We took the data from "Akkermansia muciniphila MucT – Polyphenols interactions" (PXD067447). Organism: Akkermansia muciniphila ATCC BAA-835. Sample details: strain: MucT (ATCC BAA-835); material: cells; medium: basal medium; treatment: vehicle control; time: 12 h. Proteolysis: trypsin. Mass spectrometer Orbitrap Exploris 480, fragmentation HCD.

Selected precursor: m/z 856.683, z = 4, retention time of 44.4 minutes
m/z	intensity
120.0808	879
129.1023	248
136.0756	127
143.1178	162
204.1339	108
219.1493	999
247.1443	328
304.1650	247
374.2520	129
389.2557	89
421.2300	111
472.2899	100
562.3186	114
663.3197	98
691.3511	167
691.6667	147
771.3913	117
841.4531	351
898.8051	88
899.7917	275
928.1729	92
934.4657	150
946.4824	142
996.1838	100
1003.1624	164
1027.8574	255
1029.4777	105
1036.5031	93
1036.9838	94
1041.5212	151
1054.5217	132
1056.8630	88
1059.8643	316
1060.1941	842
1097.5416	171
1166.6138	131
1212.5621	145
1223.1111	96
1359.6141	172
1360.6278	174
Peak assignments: 120.0808 -> F immonium, 129.1023 -> y1-H2O+, 136.0756 -> Y immonium, 204.1339 -> y2+, 219.1493 -> a2+, 247.1443 -> b2+, 304.1650 -> b3+, 562.3186 -> y6+, 691.3511 -> y7+, 934.4657 -> y9+, 1003.1624 -> y26+++, 1036.5031 -> b27+++, 1036.9838 -> y18-NH3++, 1059.8643 -> y28+++, 1060.1941 -> y28+++ 13C, 1097.5416 -> y10+, 1212.5621 -> y11+, 1359.6141 -> y12+, 1360.6278 -> y12+ 13C
Peptide call: FVGLGDDYLVVRFNKQNVFDYGWESASLGK
Probability: 0.90
Molecular formula: C159H231N39O46 | Calculated monoisotopic mass: 3422.6935 Da | Backbone bonds with an ion: 11 of 29 | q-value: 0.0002 | Protein: PA14 domain-containing protein (Amuc_1246, B2URI6) | Organism: Akkermansia muciniphila